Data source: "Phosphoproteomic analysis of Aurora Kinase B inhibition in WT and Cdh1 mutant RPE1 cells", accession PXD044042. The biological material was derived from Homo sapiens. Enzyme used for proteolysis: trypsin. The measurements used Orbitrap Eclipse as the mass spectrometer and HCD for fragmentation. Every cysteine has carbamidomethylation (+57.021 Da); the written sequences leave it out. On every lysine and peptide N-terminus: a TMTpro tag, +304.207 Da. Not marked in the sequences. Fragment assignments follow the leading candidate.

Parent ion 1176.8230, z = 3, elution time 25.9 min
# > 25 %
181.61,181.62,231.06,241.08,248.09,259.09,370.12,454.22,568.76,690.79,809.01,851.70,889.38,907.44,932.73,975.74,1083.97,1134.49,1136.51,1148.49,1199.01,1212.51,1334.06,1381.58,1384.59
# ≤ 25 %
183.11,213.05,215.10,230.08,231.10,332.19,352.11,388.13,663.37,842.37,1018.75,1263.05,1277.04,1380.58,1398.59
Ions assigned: 248.09: y2 +DN, 663.37: b3 +SRD, 332.19: b3++, 907.44: b5 +ED, 454.22: b5++, 1136.51: b7 +ND, 568.76: b7++, 1380.58: b9 +ED, 690.79: b9++, 1212.51: b17++, 230.08: y2-H2O, 231.06: y2-NH3, 889.38: b12-NH3++, 370.12: internal EEE-H2O, 388.13: internal EEE, 1381.58: b9 iso1
Candidate: SRDEDNDEDEERLEEEEQNEEEEVDN, probability 60%; else other, probability 40%
Precursor neutral mass: 3527.447 Da